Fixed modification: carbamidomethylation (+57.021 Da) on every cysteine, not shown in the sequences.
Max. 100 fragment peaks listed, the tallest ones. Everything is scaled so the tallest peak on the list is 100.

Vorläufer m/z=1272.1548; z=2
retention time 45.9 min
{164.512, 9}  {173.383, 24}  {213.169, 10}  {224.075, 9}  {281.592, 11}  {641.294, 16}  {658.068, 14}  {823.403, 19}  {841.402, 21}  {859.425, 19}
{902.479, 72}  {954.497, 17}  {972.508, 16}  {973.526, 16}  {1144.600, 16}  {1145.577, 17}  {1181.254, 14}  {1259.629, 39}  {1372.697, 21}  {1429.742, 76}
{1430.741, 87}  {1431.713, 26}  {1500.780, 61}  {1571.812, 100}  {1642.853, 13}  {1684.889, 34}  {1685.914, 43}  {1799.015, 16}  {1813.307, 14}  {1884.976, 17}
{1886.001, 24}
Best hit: ETQQTASLIAAGLDELPSMEVIAR
Reliability: 0.90
Mods: none
Precursor error: +0.1 ppm
Share of listed intensity explained: 69%
Source protein: Glutamate decarboxylase (gadB, A0A0D8FW59)
Species: Ferrimicrobium acidiphilum
Order taken from the database: E1-A6, S7-L8, E15-L16, P17-R24
Peak identities: 902.479: y8, 1144.600: y10, 1259.629: y11, 1372.697: y12, 1429.742: y13, 1500.780: y14, 1571.812: y15, 1684.889: y16, 1884.976: y18, 859.425: b8, 972.508: b9, 641.294: b6-H2O, 841.402: b8-H2O, 954.497: b9-H2O, 1430.741: y13 13C

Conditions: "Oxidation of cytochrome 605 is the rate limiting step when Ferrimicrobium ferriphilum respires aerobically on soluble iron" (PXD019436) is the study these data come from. Sample source (organism): Ferrimicrobium acidiphilum DSM 19497. Sample details: strain: DSM 19497; material: cells. Proteins were digested with trypsin. Data were collected with HCD fragmentation on Orbitrap Fusion.